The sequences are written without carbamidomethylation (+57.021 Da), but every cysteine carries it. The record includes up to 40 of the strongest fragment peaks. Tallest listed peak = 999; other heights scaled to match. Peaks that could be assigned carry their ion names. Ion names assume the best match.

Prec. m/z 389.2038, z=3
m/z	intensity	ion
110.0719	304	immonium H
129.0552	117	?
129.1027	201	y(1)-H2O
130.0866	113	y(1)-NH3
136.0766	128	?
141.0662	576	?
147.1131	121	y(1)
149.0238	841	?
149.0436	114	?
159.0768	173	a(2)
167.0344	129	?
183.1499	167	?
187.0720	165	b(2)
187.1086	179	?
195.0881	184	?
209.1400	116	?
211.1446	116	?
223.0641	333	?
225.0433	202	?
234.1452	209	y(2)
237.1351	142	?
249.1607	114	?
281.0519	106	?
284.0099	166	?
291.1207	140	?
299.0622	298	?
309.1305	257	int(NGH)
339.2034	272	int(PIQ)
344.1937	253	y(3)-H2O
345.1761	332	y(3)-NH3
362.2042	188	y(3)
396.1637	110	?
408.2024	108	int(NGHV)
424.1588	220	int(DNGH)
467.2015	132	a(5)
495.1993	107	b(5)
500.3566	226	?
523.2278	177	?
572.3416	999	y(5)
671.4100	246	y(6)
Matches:
  ADNGHVPIQSK 0.99
Mass error: +0.7 ppm
Intensity explained: 48%
Source protein: Fc receptor-like protein 2 (FCRL2, Q96LA5)
Order not shown by the fragments: A1-D2, N3-H5, P7-I8

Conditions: Sample from Homo sapiens. The proteins were cleaved with trypsin. Fragmentation = HCD.